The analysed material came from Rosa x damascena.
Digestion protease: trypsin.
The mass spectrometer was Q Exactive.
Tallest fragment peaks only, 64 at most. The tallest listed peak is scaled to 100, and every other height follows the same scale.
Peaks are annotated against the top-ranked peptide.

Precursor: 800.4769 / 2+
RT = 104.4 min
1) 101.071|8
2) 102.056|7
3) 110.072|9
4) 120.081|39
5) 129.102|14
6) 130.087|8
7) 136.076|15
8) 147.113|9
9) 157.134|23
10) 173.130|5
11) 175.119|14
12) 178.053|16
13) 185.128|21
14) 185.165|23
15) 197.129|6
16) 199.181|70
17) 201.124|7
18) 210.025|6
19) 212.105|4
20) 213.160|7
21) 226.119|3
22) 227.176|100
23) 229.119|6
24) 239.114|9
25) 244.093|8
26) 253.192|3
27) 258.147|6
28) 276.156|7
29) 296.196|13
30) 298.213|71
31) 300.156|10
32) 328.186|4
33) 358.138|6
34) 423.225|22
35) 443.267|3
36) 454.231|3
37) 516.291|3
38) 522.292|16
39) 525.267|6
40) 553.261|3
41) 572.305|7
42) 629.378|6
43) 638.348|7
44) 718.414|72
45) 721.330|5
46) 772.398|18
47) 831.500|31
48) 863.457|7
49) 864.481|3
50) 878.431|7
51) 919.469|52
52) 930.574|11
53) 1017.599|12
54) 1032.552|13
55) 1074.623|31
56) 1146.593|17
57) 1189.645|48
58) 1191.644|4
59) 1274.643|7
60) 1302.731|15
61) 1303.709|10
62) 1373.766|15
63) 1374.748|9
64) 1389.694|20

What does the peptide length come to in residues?
The peptide is 15 residues long.

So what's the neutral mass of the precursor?
1598.939 Da, obtained as 2 × (m/z − 1.00728).

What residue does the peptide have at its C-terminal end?
Lysine [K].

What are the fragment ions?
m/z 147.11: y1
m/z 276.16: y2
m/z 423.23: y3
m/z 522.29: y4
m/z 718.41: y6
m/z 831.50: y7
m/z 930.57: y8
m/z 1017.60: y9
m/z 1074.62: y10
m/z 1189.65: y11
m/z 1302.73: y12
m/z 1373.77: y13
m/z 227.18: b2
m/z 298.21: b3
m/z 129.10: y1-H2O
m/z 130.09: y1-NH3
m/z 258.15: y2-H2O
m/z 199.18: a2
m/z 157.13: int(LA-CO)
m/z 185.13: int(LA)
m/z 185.17: int(VL-CO)
m/z 197.13: int(PV)
m/z 201.12: int(LD-CO)
m/z 213.16: int(VL)
m/z 229.12: int(LD)
m/z 296.20: int(PVV)
m/z 300.16: int(ALD)
m/z 443.27: int(PVVF)
m/z 572.31: int(PVVFE)
m/z 102.06: Imm-E
m/z 120.08: Imm-F

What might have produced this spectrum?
{"LLALDGSVLPVVFEK": 0.99}

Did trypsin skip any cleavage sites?
None.